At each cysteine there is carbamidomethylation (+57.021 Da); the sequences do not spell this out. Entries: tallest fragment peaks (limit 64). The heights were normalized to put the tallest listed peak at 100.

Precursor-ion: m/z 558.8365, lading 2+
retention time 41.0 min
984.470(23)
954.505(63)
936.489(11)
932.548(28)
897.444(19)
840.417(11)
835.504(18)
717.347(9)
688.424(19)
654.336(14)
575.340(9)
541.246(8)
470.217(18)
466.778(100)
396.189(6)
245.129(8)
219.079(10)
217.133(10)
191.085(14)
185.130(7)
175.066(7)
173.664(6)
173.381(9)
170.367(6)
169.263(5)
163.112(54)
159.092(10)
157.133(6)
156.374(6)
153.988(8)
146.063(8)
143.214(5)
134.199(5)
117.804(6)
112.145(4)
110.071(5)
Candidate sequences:
- IAPFITVIDK 0.80
- something unlisted 0.20
Neutral mass: 1115.658 Da
Annotation:
m/z 466.778: y8++
m/z 932.548: y8
m/z 688.424: y6
m/z 835.504: y7
m/z 575.340: y5
m/z 185.130: b2
m/z 157.133: a2

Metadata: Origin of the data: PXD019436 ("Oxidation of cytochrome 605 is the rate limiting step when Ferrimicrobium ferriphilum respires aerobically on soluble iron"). The biological source of the sample is Ferrimicrobium acidiphilum DSM 19497. The study asks which respiratory proteins let the acidophilic actinobacterium Ferrimicrobium acidiphilum oxidise extracellular ferrous iron, combining in situ absorbance kinetics on intact cells with genomic and proteomic analysis. For the proteome, a single cell pellet was digested and fractionated offline into 12 fractions, each analysed by LC-MS/MS. Recorded for this sample: strain: DSM 19497; material: cells. Proteolysis: trypsin. Spectra from Orbitrap Fusion, fragmentation method HCD.